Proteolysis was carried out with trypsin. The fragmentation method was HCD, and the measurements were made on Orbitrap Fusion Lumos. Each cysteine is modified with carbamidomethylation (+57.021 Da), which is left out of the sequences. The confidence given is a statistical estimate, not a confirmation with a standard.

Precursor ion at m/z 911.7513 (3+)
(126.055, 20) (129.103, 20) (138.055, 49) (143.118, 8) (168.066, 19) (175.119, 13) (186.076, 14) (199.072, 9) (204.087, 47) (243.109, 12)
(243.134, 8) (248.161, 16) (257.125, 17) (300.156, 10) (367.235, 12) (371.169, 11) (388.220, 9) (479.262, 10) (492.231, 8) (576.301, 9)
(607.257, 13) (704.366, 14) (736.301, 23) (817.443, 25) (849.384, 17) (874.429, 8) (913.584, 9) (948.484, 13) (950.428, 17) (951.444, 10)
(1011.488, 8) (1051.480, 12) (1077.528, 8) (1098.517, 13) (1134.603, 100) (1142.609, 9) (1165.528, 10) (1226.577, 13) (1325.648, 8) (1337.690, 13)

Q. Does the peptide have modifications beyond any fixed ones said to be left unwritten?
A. Nope.

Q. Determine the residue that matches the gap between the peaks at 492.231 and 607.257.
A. The gap comes to 115.026. The residue that fits is aspartate (D), residue mass 115.027.

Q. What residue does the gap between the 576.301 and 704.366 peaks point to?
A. The difference is 128.065, which corresponds to glutamine (Q), residue mass 128.059.

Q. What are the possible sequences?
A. KSSSSVQLMESSESTNTTIEDEDTK
Certainty: 0.99
Not ruled out: nothing close

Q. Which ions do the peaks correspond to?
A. b8 at 817.443, y6 at 736.301, y1-H2O at 129.103, y8 at 950.428, y7 at 849.384, y2 at 248.161, b7 at 704.366, b9 at 948.484, y5 at 607.257, y9 at 1051.480, y10 at 1165.528, b6 at 576.301, y4 at 492.231, b10 at 1077.528

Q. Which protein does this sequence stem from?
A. calcium/calmodulin-dependent protein kinase (O93559, Gallus gallus), residues 331 to 355; the same sequence is also encoded elsewhere (other genes: 4).

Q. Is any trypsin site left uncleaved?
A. Missed cleavages: 1; C-terminal to K1.

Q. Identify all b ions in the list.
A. b6, b7, b8, b9 and b10.